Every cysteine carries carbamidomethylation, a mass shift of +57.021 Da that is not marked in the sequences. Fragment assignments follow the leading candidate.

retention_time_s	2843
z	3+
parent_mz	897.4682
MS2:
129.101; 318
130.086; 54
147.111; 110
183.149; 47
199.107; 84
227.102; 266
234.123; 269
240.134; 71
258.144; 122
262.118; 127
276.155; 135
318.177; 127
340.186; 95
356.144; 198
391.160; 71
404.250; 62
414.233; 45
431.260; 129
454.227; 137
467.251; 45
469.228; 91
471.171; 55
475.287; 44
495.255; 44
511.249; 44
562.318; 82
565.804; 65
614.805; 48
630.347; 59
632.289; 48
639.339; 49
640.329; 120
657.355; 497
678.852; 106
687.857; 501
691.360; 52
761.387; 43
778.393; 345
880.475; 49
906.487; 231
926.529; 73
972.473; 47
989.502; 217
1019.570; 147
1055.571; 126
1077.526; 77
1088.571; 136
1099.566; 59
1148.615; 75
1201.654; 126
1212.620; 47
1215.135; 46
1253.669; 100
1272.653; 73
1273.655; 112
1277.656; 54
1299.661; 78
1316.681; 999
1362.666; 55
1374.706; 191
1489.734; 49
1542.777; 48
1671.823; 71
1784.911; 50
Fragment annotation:
- 129.10: y1-18
- 130.09: y1-17
- 147.11: y1
- 199.11: int. PE-28
- 227.10: int. PE
- 234.12: a2
- 258.14: y2-18
- 262.12: b2
- 276.16: y2
- 356.14: int. PEE
- 391.16: b3
- 404.25: y3
- 469.23: int. PEEL
- 471.17: int. DPEE
- 475.29: y4
- 495.26: b8^2
- 562.32: y5
- 565.80: y10-18^2
- 678.85: y12-18^2
- 687.86: y12^2
- 691.36: y6
- 761.39: b6
- 778.39: y7
- 906.49: y8
- 972.47: b8-17
- 989.50: b8
- 1019.57: y9
- 1088.57: b9
- 1148.62: y10
- 1201.65: b10
- 1215.14: y21^2
- 1272.65: b22^2
- 1277.66: y11
- 1299.66: b11-17
- 1316.68: b11
- 1374.71: y12
- 1489.73: y13
- 1542.78: b13
- 1671.82: b14
- 1784.91: b15
Putative peptide: NFETLRIDVLDPEELKSESAKEK
Posterior probability: 0.99
Chemical formula: C117H192N30O42
Monoisotopic mass: 2689.3810 Da
Precursor error: +0.6 ppm
Matched intensity: 72%
Backbone bonds with an ion: 18 of 22
Protein match: Protein PBDC1 (PBDC1, Q9BVG4)
Organism: Homo sapiens
Precursor neutral mass: 2689.383 Da

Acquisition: Sampled organism(s): Homo sapiens. Conditions of this sample: clinical group: histologically normal; time: fetal; material: testis; extract: basic reversed-phase peptide fractionation; method: basic reversed-phase fractionation, LTQ Orbitrap Elite; fraction: 07. The protease here was trypsin. For these spectra the fragmentation method was HCD.